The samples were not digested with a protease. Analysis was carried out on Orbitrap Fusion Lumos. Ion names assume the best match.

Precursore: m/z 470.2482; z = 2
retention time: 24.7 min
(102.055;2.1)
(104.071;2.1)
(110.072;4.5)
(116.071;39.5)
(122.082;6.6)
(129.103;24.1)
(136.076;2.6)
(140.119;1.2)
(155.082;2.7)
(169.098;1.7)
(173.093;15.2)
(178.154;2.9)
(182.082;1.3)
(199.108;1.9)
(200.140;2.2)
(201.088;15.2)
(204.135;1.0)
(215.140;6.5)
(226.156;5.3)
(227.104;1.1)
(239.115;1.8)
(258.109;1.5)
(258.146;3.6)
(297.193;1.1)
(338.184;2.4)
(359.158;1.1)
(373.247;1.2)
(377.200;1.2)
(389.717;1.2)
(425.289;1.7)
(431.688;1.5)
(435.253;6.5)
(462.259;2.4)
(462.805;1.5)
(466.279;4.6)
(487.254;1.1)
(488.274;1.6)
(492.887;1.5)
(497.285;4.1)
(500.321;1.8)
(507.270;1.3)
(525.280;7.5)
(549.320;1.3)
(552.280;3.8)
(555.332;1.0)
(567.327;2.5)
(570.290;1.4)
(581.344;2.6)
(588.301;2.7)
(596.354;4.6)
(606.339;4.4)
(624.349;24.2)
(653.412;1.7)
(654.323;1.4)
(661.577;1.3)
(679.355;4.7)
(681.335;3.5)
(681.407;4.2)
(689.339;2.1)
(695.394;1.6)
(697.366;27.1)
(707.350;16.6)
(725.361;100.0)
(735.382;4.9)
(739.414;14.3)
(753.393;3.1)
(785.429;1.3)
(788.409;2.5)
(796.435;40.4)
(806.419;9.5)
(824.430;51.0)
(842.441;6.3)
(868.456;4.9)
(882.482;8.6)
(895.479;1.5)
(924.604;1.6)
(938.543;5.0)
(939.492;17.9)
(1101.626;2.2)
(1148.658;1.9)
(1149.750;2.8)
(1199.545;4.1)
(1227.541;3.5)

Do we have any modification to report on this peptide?
None.

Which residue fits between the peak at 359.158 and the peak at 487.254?
The interval measures 128.096 and matches lysine (K), residue mass 128.095.

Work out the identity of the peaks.
m/z 116.07: y1
m/z 215.14: y2
m/z 581.34: y5
m/z 739.41: y7
m/z 868.46: y8
m/z 201.09: b2
m/z 258.11: b3
m/z 359.16: b4
m/z 487.25: b5
m/z 588.30: b6
m/z 725.36: b7
m/z 824.43: b8
m/z 570.29: b6-H2O
m/z 707.35: b7-H2O
m/z 806.42: b8-H2O
m/z 173.09: a2
m/z 697.37: a7
m/z 796.44: a8
m/z 939.49: precursor
m/z 239.12: TH internal
m/z 338.18: THV internal
m/z 466.28: KTHV internal
m/z 102.06: E immonium
m/z 110.07: H immonium

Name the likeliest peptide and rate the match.
AEGTKTHVP
How sure: 99%

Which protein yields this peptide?
Kinesin heavy chain isoform 5C (KIF5C, O60282), residues 270 to 278.

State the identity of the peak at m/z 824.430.
m/z 824.430 represents b8, namely the first 8 residues (AEGTKTHV), charge 1+.

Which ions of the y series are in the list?
y1, y2, y5, y7 and y8.